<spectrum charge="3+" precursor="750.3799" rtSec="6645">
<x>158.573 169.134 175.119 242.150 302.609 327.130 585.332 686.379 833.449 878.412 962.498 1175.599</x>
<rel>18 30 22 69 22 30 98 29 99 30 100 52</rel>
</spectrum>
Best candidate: LQFPNDYPVGGVEFTPLAER (0.90)
Elemental formula: C104H153N25O31
Theoretical neutral mass: 2248.1164 Da
Precursor error: +0.6 ppm
Share of listed intensity explained: 88%
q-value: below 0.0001
Precursor neutral mass: 2248.118 Da
Peak identities: 962.498 [y_8], 833.449 [y_7], 585.332 [y_5], 242.150 [b_2], 1175.599 [y_11], 327.130 [internal-PND], 878.412 [b_7], 686.379 [y_6], 175.119 [y_1]

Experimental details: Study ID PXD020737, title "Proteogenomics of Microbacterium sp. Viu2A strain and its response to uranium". Sample from Microbacterium sp. The enzyme used for digestion was trypsin. Acquisition instrument: Q Exactive HF.